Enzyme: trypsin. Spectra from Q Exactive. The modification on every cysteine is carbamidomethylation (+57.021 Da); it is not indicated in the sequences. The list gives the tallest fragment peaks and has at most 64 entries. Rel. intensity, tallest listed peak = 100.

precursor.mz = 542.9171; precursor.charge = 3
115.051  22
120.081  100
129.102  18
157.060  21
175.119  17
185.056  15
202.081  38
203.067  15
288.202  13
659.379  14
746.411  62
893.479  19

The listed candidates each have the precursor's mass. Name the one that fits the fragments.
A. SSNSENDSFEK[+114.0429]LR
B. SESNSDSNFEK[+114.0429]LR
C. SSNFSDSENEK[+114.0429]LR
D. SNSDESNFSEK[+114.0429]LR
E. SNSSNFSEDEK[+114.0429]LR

D

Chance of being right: 99%
Fragment ions: imm(F) at 120.081 | y5 at 746.411 | b2 at 202.081 | y6 at 893.479 | y1 at 175.119 | internal SD at 203.067 | b2-NH3 at 185.056 | y4 at 659.379 | y2 at 288.202